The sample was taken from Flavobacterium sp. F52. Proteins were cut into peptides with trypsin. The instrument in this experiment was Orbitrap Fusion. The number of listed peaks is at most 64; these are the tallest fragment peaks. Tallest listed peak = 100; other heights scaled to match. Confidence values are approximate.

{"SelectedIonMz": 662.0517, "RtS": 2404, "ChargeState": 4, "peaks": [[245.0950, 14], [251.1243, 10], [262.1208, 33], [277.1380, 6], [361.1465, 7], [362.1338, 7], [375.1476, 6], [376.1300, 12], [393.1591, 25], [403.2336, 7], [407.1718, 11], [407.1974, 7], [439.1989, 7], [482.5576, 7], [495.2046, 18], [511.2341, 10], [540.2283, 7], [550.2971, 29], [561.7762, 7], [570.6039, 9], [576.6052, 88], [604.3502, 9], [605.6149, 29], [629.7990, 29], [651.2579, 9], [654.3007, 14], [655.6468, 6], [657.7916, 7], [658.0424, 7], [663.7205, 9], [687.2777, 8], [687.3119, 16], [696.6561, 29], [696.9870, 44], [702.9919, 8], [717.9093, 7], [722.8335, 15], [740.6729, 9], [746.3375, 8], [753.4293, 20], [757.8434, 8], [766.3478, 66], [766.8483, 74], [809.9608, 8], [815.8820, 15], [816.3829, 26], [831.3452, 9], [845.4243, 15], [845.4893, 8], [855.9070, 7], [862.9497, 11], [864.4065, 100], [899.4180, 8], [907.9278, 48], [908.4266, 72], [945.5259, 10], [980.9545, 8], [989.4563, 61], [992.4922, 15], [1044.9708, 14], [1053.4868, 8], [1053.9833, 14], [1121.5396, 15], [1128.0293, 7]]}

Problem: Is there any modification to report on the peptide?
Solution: Nope.

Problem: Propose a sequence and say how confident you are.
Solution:
* FNMFQYSPVSADHEFSAHFIDR 99%

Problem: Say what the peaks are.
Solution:
245.0950 b2-NH3
262.1208 b2
375.1476 b3-H2O
376.1300 b3-NH3
393.1591 b3
403.2336 y3
407.1718 MFQ internal
439.1989 FQY internal
511.2341 y13+++
540.2283 b4
550.2971 y4
576.6052 y15+++
605.6149 y16+++
629.7990 y10++
651.2579 b5-NH3
657.7916 precursor-NH3++++
658.0424 precursor-NH3++++ iso1
687.3119 y11++
722.8335 y12++
757.8434 y13-NH3++
766.3478 y13++
766.8483 y13++ iso1
815.8820 y14++
816.3829 y14++ iso1
831.3452 b6
845.4243 y7
855.9070 y15-NH3++
864.4065 y15++
899.4180 y16-NH3++
907.9278 y16++
908.4266 y16++ iso1
980.9545 y17-NH3++
989.4563 y17++
992.4922 y8
1044.9708 y18-NH3++
1053.4868 y18++
1053.9833 y18++ iso1
1121.5396 y9

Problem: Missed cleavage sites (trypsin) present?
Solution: Missed sites: 0.

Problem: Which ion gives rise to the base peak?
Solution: The signal at m/z 864.4065 corresponds to y15++, namely the last 15 residues (PVSADHEFSAHFIDR), charge 2+.